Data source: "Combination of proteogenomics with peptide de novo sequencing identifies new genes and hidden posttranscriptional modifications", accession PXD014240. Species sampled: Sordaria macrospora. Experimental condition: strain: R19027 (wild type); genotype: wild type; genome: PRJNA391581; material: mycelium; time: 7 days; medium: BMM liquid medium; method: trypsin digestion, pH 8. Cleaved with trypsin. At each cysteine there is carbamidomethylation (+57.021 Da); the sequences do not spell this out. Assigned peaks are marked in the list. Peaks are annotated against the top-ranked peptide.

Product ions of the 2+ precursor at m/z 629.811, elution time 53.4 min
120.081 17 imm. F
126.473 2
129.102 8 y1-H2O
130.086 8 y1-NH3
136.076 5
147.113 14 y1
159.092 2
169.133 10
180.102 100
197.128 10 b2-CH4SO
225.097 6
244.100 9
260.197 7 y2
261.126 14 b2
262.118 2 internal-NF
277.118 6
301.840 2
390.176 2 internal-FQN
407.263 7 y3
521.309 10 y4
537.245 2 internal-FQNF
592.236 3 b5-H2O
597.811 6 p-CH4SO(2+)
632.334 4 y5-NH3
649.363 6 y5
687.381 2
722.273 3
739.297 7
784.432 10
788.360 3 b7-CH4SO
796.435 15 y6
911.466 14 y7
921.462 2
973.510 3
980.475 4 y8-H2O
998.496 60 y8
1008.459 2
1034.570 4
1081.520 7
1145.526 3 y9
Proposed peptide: LM(+15.99)SDFQNFIK
Conf.: high, 99%
Also possible: none close
Modifications: oxidation on M2; Backbone bonds with an ion: 9 of 9; Source protein: Uncharacterized protein (SMACR_00908, A0A8S8ZPY0); Residues: 307-316; Taxon: Sordaria macrospora; Order not fixed by the main ion series: none